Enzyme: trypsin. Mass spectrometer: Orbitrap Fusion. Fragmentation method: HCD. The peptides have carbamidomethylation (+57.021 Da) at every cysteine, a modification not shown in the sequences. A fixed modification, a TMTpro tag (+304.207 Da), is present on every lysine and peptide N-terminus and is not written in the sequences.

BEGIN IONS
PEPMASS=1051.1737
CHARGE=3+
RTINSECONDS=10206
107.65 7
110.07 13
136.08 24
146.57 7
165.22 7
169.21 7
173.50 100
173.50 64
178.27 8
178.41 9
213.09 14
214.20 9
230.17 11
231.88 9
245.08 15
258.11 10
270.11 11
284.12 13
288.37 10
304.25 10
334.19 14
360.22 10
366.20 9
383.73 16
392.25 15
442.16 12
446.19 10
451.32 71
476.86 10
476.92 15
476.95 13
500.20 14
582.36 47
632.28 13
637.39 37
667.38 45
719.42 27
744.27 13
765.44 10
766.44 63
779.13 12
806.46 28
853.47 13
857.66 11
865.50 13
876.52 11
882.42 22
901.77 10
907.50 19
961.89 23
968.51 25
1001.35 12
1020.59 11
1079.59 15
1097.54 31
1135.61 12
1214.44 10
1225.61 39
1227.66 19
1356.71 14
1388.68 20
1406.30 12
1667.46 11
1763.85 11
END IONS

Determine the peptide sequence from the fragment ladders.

With a charge of 3+, the precursor at m/z 1051.1737 amounts to 3150.499 Da as a neutral molecule.

y ions read from the C-terminal end; the starting point is water plus a proton (19.018):
y1 451.32: +432.30 = K(+304.21)
y2 582.36: +131.04 = M
y3 719.42: +137.06 = H
y4 806.46: +87.04 = S
y5 907.50: +101.04 = T
y6 1020.59: +113.09 = L/I
y7 1135.61: +115.02 = D
y? 1763.85: +628.24 = a stretch of undetermined residues
Intact peptide (MH+) less the final y ion: 1387.66 = a stretch of undetermined residues

Here is the b series, read from the N-terminus and starting from a proton (1.007):
b1 392.25: +391.24 = S with the terminal +304.21
b3 667.38: +275.13 = a gap that could be F + Q
b4 766.44: +99.06 = V
b5 853.47: +87.03 = S
b6 968.51: +115.04 = D
b7 1097.54: +129.03 = E
b8 1225.61: +128.07 = Q
b9 1388.68: +163.07 = Y

That gives S[gap 275.13]VSDEQY[gap 628.24]DLTSHMK; these steps do not settle the rest. L is written for L/I.

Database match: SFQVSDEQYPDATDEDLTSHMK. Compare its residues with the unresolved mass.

The gap of 275.13 is FQ, calculated 275.127.
The gap of 628.24 is PDATDE, calculated 628.234.
Whole peptide: calculated 3150.495 Da, measured 3150.499.

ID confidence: 0.99
Interpreted peaks:
y1 451.32
b4 766.44
y2 582.36
b3 667.38
b8 1225.61
b7 1097.54
y4 806.46
y3 719.42
b6 968.51
imm(Y) 136.08
y13²⁺ 882.42
b9 1388.68
y5 907.50
DE internal 245.08
b1 392.25
PD internal 213.09
PDATD internal 500.20
imm(H) 110.07
b5 853.47
PDA internal 284.12
y7 1135.61
y13 1763.85
y6 1020.59
EQ internal 258.11
y3²⁺ 360.22